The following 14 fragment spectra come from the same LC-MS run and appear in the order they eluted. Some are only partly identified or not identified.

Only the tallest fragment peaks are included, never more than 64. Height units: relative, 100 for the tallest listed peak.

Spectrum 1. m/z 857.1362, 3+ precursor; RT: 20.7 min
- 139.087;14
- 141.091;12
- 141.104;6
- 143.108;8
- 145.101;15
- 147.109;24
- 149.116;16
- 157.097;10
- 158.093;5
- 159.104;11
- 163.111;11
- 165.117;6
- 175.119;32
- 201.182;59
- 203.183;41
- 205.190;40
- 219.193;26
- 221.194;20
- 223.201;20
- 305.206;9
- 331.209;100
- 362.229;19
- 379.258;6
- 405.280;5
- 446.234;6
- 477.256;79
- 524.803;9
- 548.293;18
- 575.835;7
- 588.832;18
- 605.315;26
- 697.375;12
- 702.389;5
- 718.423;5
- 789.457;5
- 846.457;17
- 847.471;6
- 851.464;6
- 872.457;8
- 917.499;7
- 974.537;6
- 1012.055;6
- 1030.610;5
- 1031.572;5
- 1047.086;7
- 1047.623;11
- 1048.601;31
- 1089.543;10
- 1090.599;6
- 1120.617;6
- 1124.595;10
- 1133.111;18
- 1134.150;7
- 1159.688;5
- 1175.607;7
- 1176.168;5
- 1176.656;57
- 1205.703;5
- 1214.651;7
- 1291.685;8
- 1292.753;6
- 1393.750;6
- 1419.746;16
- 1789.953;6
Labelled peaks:
- 175.119: y1 +R
- 331.209: y3 +GV
- 446.234: y4 +D
- 1048.601: y7 +P(ox)GK(itraq8)
- 524.803: y7++
- 1176.656: y9 +GA
- 588.832: y9++
- 1291.685: y10 +D
- 1419.746: y12 +GA
- 1047.086: y16++
- 362.229: b1 +(itraq8)-G
- 477.256: b2 +D
- 548.293: b3 +A
- 605.315: b4 +G
- 575.835: b6++ +P(ox)K(itraq8)
- 1393.750: b9 +GAD
- 697.375: b9++
- 158.093: y1-NH3
- 1031.572: y7-NH3
- 974.537: y14-NH3++
- 851.464: parent-NH3+++
- 157.097: int GV
- 846.457: int P(ox)K(itraq8)GADG
Candidates:
* (itraq8)-GDAGP(ox)K(itraq8)GADGAP(ox)GK(itraq8)DGVR: 75%
* none of these: 25%
Observed mass: 2568.387 Da

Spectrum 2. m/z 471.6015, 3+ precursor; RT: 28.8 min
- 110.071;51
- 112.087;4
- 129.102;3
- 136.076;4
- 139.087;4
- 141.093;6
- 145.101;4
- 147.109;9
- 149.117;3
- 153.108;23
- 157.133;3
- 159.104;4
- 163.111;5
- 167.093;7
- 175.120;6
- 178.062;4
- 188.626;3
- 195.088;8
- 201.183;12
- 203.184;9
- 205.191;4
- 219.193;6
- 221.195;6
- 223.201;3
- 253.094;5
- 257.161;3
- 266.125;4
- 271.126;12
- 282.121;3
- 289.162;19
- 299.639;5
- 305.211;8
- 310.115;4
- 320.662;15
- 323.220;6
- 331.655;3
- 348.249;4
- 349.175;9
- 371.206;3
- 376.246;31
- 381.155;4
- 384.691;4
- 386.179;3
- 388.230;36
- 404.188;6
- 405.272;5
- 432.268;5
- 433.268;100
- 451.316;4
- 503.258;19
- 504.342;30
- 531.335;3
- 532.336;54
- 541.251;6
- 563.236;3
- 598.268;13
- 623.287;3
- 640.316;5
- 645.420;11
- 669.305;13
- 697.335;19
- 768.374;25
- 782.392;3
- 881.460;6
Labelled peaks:
- 388.230: y3 +NRV
- 503.258: y4 +D
- 640.316: y5 +H
- 320.662: y5++
- 697.335: y6 +G
- 349.175: y6++
- 768.374: y7 +A
- 384.691: y7++
- 881.460: y8 +L
- 376.246: b1 +(itraq8)-A
- 433.268: b2 +G
- 532.336: b3 +V
- 645.420: b4 +L
- 257.161: y2-NH3
- 371.206: y3-NH3
- 623.287: y5-NH3
- 348.249: a1
- 405.272: a2
- 504.342: a3
- 167.093: int GH-CO
- 195.088: int GH
- 253.094: int HD
- 266.125: int AGH
- 310.115: int GHD
- 386.179: int DNR
- 110.071: immonium H
- 112.087: immonium R-NH3
- 305.211: tag ion
Candidates:
* (itraq8)-AGVLAGHDNRV: 99%
Observed mass: 1411.783 Da
Order not shown by the fragments: N9-V11

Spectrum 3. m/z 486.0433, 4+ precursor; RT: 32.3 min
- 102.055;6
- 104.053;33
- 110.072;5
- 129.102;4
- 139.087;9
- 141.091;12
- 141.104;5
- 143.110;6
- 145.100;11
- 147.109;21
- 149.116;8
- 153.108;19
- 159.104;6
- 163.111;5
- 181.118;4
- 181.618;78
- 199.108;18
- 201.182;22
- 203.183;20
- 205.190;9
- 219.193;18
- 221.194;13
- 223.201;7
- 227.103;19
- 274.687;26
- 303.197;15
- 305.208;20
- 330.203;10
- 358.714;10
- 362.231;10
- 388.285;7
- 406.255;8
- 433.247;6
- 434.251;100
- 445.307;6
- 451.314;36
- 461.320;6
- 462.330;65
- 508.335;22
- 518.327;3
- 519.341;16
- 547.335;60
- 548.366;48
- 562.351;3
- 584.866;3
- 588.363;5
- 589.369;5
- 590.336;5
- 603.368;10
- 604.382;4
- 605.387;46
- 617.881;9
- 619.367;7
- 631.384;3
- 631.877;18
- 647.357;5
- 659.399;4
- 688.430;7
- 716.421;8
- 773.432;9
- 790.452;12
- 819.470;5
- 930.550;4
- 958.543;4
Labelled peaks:
- 451.314: y1 +K(itraq8)
- 548.366: y2 +P
- 274.687: y2++
- 584.866: y4++ +K(itraq8)M(cam)
- 434.251: b1 +(itraq8)-E
- 547.335: b2 +L
- 773.432: b4 +PE
- 603.368: b5++ +K(itraq8)
- 406.255: a1
- 519.341: a2
- 659.399: int PEK(itraq8)
- 102.055: immonium E
- 104.053: immonium M
- 305.208: tag ion
Candidates:
* (itraq8)-ELPEK(itraq8)M(cam)PK(itraq8): 70%
* none of these: 30%
Observed mass: 1940.144 Da

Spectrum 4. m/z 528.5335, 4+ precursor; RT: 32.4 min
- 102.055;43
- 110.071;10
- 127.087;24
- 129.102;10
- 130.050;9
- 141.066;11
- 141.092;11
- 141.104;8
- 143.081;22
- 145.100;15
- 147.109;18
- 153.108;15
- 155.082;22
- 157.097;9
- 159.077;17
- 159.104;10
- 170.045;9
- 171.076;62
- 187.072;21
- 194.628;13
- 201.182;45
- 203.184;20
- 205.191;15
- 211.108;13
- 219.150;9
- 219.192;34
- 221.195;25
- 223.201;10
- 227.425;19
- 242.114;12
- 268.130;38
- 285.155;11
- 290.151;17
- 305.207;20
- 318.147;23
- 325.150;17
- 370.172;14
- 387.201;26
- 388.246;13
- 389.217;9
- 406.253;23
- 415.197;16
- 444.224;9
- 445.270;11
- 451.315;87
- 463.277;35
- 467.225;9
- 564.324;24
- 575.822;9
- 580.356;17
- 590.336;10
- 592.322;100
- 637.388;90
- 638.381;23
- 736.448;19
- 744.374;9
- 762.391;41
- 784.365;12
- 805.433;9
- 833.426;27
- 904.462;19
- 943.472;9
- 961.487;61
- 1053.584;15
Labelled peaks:
- 451.315: y1 +K(itraq8)
- 580.356: y2 +E
- 736.448: y4 +VG
- 1053.584: y7 +P(ox)GF
- 575.822: y8++ +P
- 463.277: b2 +(itraq8)-TG
- 592.322: b3 +E
- 762.391: b5 +P(ox)G
- 833.426: b6 +A
- 904.462: b7 +A
- 961.487: b8 +G
- 445.270: b2-H2O
- 744.374: b5-H2O
- 943.472: b8-H2O
- 564.324: a3
- 805.433: a6
- 127.087: int GP-CO
- 129.102: int VG-CO
- 143.081: int AA
- 155.082: int GP
- 157.097: int VG
- 159.077: int GE-CO
- 171.076: int P(ox)G
- 187.072: int GE
- 211.108: int PP(ox)
- 242.114: int P(ox)GA
- 268.130: int GPP(ox)
- 325.150: int GPP(ox)G
- 370.172: int P(ox)GAAG
- 415.197: int PP(ox)GF
- 467.225: int P(ox)GAAGP
- 102.055: immonium E
Candidates:
* (itraq8)-TGEP(ox)GAAGPP(ox)GFVGEK(itraq8): 70%
* none of these: 30%
Observed mass: 2110.105 Da

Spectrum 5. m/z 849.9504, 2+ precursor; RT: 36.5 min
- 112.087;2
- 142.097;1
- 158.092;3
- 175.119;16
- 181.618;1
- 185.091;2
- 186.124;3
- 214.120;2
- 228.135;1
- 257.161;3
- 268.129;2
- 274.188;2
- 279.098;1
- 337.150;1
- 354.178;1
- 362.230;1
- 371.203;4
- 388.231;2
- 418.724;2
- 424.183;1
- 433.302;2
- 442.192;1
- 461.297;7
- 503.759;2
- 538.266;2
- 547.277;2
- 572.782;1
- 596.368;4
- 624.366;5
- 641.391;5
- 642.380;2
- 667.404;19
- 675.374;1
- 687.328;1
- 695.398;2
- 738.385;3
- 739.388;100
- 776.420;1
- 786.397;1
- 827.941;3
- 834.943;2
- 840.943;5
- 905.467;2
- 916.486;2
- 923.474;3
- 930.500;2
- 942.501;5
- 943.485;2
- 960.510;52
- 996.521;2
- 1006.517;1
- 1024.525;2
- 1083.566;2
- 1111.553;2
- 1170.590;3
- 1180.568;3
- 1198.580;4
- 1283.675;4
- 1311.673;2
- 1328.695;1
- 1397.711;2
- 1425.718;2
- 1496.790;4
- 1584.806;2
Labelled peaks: none
Candidates: no reliable match
Observed mass: 1697.886 Da

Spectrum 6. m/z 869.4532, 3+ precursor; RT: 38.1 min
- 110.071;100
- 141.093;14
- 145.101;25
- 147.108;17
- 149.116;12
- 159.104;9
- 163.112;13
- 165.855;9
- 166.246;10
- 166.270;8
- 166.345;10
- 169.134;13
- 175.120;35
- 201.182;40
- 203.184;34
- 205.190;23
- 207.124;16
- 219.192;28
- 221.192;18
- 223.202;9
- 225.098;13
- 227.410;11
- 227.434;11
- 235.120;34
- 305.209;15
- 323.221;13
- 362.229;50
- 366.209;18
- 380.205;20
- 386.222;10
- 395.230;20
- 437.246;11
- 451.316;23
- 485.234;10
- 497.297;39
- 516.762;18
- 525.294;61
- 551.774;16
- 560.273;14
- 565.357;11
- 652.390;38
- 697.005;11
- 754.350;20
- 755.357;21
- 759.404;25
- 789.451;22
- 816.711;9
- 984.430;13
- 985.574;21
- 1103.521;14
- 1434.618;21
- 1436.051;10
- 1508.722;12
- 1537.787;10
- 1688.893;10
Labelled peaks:
- 451.316: y1 +K(itraq8)
- 565.357: y2 +N
- 652.390: y3 +S
- 789.451: y4 +H
- 395.230: y4++
- 985.574: y6 +PV
- 362.229: b1 +(itraq8)-G
- 525.294: b2 +Y
- 759.404: b4 +PH
- 380.205: b4++
- 516.762: b6++ +LC(cam)
- 560.273: b7++ +S
- 754.350: b10++ +IC(cam)D
- 386.222: y4-H2O++
- 497.297: a2
- 207.124: int PH-CO
- 225.098: int HS
- 235.120: int PH
- 110.071: immonium H
- 305.209: tag ion
Candidates:
* (itraq8)-GYPHLC(cam)SIC(cam)DLPVHSNK(itraq8) via the M+1 peak: 99%
Observed mass: 2605.338 Da (M+1 peak)
Order not shown by the fragments: P3-H4, L5-C6, I8-D10, P12-V13

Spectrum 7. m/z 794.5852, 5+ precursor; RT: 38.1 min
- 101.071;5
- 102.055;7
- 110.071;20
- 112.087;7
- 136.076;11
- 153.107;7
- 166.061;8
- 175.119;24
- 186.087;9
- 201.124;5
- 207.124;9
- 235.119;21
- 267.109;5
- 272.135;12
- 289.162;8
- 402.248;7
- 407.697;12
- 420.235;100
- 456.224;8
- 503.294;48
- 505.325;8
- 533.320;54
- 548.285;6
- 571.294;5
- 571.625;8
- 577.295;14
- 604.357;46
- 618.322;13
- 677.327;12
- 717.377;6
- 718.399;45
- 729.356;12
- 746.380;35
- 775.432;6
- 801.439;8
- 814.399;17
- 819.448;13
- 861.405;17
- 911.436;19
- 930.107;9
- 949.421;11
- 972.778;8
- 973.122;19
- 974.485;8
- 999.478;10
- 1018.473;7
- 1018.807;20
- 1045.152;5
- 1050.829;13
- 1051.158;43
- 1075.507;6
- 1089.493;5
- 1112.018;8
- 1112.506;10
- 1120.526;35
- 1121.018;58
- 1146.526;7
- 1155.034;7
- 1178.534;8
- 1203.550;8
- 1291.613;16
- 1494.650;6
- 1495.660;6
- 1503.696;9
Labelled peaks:
- 175.119: y1 +R
- 289.162: y2 +N
- 402.248: y3 +I
- 503.294: y4 +T
- 618.322: y5 +D
- 746.380: y6 +Q
- 861.405: y7 +D
- 974.485: y8 +I
- 1291.613: y11 +STE
- 1503.696: y13 +PD
- 1120.526: y19++
- 420.235: b1 +(itraq8)-D
- 533.320: b2 +I
- 604.357: b3 +A
- 718.399: b4 +N
- 819.448: b5 +T
- 272.135: y2-NH3
- 729.356: y6-NH3
- 1112.018: y19-NH3++
- 801.439: b5-H2O
- 505.325: a2
- 186.087: int AN
- 207.124: int PH-CO
- 235.119: int PH
- 267.109: int HE
- 456.224: int RPDS
- 101.071: immonium Q
- 102.055: immonium E
- 110.071: immonium H
- 112.087: immonium R-NH3
- 136.076: immonium Y
- 1121.018: y19++ isotope
Candidates:
* (itraq8)-DIANTPHELYRNNYATMRPDSTEIDQDTINR via the M+1 peak: 45%
* (itraq8)-DIANTPHELYRN(deam)NYATMRPDSTEIDQDTINR: 30%
* (itraq8)-DIANTPHELYRNN(deam)YATMRPDSTEIDQDTINR: 10%
* none of these: 15%
Observed mass: 3967.890 Da (M+1 peak)

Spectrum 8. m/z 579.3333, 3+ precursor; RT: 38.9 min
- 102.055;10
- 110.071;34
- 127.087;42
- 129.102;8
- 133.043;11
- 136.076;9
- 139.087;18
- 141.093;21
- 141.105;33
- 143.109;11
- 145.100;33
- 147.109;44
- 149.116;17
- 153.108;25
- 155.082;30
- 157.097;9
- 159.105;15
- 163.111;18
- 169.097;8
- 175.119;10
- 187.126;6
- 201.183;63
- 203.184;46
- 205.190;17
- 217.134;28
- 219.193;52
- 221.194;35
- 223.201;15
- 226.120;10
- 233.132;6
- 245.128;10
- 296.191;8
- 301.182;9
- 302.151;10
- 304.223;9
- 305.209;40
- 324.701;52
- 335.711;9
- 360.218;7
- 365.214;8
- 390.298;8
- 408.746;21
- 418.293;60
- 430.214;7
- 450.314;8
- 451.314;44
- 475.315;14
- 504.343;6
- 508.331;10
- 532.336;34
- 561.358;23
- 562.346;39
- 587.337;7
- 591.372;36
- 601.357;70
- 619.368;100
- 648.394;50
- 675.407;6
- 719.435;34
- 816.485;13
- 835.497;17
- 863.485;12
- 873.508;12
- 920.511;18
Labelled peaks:
- 451.314: y1 +K(itraq8)
- 508.331: y2 +G
- 591.372: y3 +T(-h2o)
- 296.191: y3++
- 648.394: y4 +G
- 324.701: y4++
- 719.435: y5 +A
- 360.218: y5++
- 816.485: y6 +P
- 408.746: y6++
- 873.508: y7 +G
- 418.293: b1 +(itraq8)-L
- 475.315: b2 +G
- 532.336: b3 +G
- 619.368: b4 +S
- 863.485: b6 +PF
- 920.511: b7 +G
- 601.357: b4-H2O
- 390.298: a1
- 504.343: a3
- 835.497: a6
- 127.087: int GP-CO
- 155.082: int GP
- 169.097: int PA
- 217.134: int PF-CO
- 226.120: int GPA
- 245.128: int PF
- 305.209: tag ion
Candidates:
* (itraq8)-LGGSPFGPAGT(-h2o)GK(itraq8): 90%
Observed mass: 1734.978 Da
Order not shown by the fragments: P5-F6

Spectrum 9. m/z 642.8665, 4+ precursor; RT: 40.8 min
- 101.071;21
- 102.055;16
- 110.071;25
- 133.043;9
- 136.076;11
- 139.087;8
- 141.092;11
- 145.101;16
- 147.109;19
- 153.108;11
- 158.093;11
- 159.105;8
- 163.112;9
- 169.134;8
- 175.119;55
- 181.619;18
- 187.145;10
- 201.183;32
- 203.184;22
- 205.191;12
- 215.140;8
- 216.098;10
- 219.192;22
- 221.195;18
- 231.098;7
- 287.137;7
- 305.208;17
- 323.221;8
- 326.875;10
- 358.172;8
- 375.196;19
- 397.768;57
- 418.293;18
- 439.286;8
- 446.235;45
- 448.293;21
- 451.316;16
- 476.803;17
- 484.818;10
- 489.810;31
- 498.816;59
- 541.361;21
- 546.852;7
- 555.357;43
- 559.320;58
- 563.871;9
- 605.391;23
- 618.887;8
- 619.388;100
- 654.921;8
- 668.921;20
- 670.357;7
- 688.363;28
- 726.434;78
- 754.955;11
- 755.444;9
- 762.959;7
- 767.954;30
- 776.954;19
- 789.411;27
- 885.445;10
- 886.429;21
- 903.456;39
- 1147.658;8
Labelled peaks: none
Candidates: no peptide assigned
Observed mass: 2567.437 Da

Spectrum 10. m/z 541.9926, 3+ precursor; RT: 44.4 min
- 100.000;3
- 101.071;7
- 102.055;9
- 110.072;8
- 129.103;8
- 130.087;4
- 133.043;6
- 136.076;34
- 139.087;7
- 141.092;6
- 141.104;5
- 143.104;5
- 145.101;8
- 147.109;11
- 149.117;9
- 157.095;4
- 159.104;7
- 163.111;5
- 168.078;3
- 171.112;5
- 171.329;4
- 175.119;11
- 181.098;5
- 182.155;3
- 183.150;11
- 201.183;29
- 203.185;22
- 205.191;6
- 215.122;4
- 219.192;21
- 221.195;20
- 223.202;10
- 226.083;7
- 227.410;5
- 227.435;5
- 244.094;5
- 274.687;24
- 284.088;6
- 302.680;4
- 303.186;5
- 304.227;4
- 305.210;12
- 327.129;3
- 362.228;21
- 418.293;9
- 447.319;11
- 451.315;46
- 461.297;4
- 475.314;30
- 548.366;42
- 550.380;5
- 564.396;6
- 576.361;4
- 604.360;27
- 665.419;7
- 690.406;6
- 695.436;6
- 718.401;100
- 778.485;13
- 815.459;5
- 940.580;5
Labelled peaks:
- 451.315: y1 +K(itraq8)
- 548.366: y2 +P
- 274.687: y2++
- 695.436: y3 +F
- 362.228: b1 +(itraq8)-G
- 475.314: b2 +L
- 604.360: b3 +E
- 718.401: b4 +N
- 815.459: b5 +P
- 447.319: a2
- 576.361: a3
- 690.406: a4
- 102.055: immonium E
- 305.210: tag ion
Candidates:
* (itraq8)-GLENPLFPK(itraq8) via the M+1 peak: 99%
Observed mass: 1622.956 Da (M+1 peak)
Order not shown by the fragments: none

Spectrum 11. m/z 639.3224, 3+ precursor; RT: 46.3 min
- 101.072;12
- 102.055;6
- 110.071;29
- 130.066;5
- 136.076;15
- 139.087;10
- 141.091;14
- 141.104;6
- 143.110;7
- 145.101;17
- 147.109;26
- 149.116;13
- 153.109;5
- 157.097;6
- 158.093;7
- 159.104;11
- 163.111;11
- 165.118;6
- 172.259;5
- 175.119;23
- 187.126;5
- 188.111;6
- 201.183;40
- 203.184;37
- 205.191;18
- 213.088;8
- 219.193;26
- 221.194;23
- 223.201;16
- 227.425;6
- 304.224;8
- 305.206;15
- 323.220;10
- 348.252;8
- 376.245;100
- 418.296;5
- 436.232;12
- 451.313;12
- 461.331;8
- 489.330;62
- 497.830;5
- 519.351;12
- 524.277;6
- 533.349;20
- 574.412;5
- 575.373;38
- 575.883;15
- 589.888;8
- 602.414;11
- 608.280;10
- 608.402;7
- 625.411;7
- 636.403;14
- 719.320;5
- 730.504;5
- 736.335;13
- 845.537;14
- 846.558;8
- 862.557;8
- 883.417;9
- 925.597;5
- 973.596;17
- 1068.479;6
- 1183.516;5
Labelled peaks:
- 175.119: y1 +R
- 436.232: y3 +NF
- 608.280: y5 +GD
- 736.335: y6 +Q
- 883.417: y7 +F
- 1068.479: y9 +GQ
- 1183.516: y10 +N(deam)
- 376.245: b1 +(itraq8)-A
- 489.330: b2 +I
- 636.403: b3 +F
- 158.093: y1-NH3
- 719.320: y6-NH3
- 348.252: a1
- 461.331: a2
- 608.402: a3
- 101.072: immonium Q
Candidates:
* (itraq8)-AIFPN(deam)GQFQGDNFR: 90%
Observed mass: 1914.945 Da
Order not shown by the fragments: G6-Q7, G10-D11, N12-F13

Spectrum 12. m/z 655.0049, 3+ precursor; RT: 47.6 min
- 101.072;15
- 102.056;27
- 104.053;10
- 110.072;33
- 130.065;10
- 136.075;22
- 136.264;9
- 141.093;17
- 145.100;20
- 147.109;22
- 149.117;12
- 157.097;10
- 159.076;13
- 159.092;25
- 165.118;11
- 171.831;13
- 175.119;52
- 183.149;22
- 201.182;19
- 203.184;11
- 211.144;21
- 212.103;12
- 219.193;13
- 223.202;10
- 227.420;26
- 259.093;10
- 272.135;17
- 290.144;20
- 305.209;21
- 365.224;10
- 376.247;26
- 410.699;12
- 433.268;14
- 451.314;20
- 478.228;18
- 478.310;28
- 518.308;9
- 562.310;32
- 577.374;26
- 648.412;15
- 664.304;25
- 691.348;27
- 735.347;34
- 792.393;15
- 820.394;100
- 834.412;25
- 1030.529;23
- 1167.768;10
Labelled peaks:
- 175.119: y1 +R
- 290.144: y2 +N(deam)
- 478.228: y4 +ST
- 664.304: y5 +W
- 735.347: y6 +A
- 834.412: y7 +V
- 376.247: b1 +(itraq8)-A
- 433.268: b2 +G
- 562.310: b3 +E
- 691.348: b4 +E
- 820.394: b5 +E
- 1030.529: b7 +PL
- 272.135: y2-H2O
- 183.149: int PL-CO
- 211.144: int PL
- 259.093: int EE
- 102.056: immonium E
- 159.092: immonium W
- 305.209: tag ion
Candidates:
* (itraq8)-AGEEEPLVVAWSTN(deam)R: 99%
Observed mass: 1961.993 Da
Order not shown by the fragments: P6-L7, S12-T13

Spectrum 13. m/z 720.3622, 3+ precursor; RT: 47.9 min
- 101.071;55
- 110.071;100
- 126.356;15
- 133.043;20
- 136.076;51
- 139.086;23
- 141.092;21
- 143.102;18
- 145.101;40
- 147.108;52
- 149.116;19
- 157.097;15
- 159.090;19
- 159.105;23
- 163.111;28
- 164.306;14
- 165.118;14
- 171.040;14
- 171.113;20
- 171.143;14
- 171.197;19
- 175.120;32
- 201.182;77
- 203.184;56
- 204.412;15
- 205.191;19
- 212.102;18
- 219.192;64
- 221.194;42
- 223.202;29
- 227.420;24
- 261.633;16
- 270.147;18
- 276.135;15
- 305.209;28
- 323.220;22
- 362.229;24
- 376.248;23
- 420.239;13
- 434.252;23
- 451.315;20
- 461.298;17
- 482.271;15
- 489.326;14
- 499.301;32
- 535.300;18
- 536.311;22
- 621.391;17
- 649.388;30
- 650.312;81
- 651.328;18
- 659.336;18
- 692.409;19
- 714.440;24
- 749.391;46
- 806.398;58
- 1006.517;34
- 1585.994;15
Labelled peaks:
- 175.120: y1 +R
- 499.301: y5
- 659.336: y6 +C(cam)
- 806.398: y7 +F
- 1006.517: y9 +TV
- 362.229: b1 +(itraq8)-G
- 650.312: b3 +C(cam)Q
- 749.391: b4 +V
- 482.271: y5-NH3
- 212.102: int PGG
- 101.071: immonium Q
- 133.043: immonium C(cam)
Candidates:
* (itraq8)-GC(cam)QVFQQTVFC(cam)PGGLR via the M+1 peak: 85%
* (itraq8)-GC(cam)QVFQQ(deam)TVFC(cam)PGGLR: 5%
* (itraq8)-GC(cam)QVFQ(deam)QTVFC(cam)PGGLR: 5%
The 1 Da shift has two readings: isotope or deamidation.
Observed mass: 2158.065 Da (M+1 peak)
Order not shown by the fragments: C2-Q3, F5-Q7, T8-V9, P12-L15

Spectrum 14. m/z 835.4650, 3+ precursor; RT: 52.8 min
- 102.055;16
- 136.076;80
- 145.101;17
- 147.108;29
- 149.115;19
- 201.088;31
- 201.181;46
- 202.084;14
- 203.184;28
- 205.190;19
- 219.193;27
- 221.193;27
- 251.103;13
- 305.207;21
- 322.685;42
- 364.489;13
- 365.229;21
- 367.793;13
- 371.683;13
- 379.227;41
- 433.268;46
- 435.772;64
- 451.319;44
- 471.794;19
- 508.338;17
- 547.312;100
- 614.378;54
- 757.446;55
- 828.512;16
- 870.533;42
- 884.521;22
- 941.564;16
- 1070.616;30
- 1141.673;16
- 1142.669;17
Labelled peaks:
- 451.319: y1 +K(itraq8)
- 614.378: y2 +Y
- 884.521: y5 +GNV
- 433.268: b1 +(itraq8)-Q
- 547.312: b2 +N
- 757.446: b4 +PL
- 870.533: b5 +L
- 941.564: b6 +A
- 1070.616: b7 +E
- 1141.673: b8 +A
- 201.088: int AE
- 251.103: int YS
- 102.055: immonium E
- 136.076: immonium Y
- 1142.669: b8 isotope
Candidates:
* (itraq8)-QNPLLAEAYSNLGNVYK(itraq8) via the M+2 peak: 95%
Observed mass: 2503.373 Da (M+2 peak)
Order not shown by the fragments: P3-L4, Y9-L12, G13-V15

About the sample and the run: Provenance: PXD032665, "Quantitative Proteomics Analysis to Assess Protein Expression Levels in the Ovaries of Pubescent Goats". The sample was prepared from Capra hircus. Conditions of this sample: strain: Anhui white goat; material: ovary; itraq mix: prepubertal and pubertal ovaries. Protein digestion was performed with trypsin. Instrument of acquisition: Q Exactive HF.